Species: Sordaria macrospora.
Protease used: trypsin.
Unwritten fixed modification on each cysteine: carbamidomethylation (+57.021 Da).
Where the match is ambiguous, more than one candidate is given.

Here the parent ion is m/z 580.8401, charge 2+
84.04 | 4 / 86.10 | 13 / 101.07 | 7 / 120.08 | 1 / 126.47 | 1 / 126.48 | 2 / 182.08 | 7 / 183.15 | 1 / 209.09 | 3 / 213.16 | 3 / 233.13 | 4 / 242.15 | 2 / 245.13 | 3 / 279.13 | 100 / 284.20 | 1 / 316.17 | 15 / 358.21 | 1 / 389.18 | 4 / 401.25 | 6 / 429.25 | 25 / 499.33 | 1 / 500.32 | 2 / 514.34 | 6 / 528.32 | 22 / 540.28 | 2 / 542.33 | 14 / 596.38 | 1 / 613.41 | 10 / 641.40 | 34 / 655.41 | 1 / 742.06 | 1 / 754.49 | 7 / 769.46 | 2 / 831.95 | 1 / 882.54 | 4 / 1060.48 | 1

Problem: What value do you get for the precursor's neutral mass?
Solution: 1159.666 Da. Working: subtract the proton mass 1.00728 from the m/z, then multiply by 2.

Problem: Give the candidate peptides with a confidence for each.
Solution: LPFALVIQPY
Match confidence: 0.99
Also possible: -

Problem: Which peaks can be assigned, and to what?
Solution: 279.13 [y2] | 641.40 [b6] | 429.25 [b4] | 528.32 [int(PFALV)] | 316.17 [int(PFA)] | 542.33 [b5] | 86.10 [immonium L/I] | 613.41 [a6] | 101.07 [immonium Q] | 182.08 [y1] | 754.49 [b7] | 401.25 [a4] | 84.04 [immonium Q-NH3] | 882.54 [b8] | 389.18 [y3-H2O] | 245.13 [int(PF)] | 213.16 [int(LV)] | 242.15 [int(IQ)] | 284.20 [int(ALV)] | 183.15 [a2] | 358.21 [b3] | 120.08 [immonium F]

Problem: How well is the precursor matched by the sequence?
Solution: Using the theoretical m/z of 580.8393, one obtains an error of +1.3 ppm.

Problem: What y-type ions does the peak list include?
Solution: y1 and y2.